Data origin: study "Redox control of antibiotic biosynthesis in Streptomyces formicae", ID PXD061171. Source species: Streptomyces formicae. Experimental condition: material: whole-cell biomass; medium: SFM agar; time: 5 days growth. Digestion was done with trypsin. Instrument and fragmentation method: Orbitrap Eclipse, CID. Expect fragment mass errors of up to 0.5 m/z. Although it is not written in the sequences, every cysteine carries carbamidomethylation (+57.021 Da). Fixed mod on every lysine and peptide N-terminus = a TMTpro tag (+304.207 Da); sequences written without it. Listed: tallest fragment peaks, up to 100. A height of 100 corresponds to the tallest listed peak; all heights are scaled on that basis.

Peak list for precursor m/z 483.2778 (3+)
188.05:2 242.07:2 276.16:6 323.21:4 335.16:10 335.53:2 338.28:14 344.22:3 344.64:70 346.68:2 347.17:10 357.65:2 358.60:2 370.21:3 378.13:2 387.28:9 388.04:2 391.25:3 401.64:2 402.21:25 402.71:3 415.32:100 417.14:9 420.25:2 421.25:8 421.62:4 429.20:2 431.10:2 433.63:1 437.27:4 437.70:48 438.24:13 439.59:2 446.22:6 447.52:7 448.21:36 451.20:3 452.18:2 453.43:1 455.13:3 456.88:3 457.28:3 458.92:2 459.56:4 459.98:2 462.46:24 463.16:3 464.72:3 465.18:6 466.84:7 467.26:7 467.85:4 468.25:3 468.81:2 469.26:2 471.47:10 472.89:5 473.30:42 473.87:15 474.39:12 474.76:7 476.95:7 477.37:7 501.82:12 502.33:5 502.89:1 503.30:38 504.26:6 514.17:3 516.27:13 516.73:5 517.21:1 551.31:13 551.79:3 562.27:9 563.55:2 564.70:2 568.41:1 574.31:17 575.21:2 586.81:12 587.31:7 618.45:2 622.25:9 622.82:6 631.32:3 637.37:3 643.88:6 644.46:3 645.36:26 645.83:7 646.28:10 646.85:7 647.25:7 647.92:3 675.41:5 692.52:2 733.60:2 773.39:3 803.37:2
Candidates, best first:
1) EQLQAAGVATR (confidence 90%)
PTMs: only the fixed ones | Molecular formula: C55[13C]7H107N17[15N]2O20 | Calculated monoisotopic mass: 1446.8115 Da | Error: +0.0 ppm | Matched intensity: 36% | Cleavages seen: 8 of 10 | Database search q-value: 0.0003 | Source protein: Transketolase (KY5_1859, A0A291Q5W8) | Protein positions: 596-606 | Taxon: Streptomyces formicae
Assigned peaks: 276.16 = y2, 323.21 = y7++, 338.28 = b3++, 347.17 = y3, 387.28 = y8++, 402.21 = b4++, 437.70 = b5++, 446.22 = y4, 473.30 = b6++, 501.82 = b7++, 503.30 = y5, 504.26 = y5 M+1, 551.31 = b8++, 562.27 = b2, 574.31 = y6, 575.21 = y6 M+1, 586.81 = b9++, 645.36 = y7, 675.41 = b3, 773.39 = y8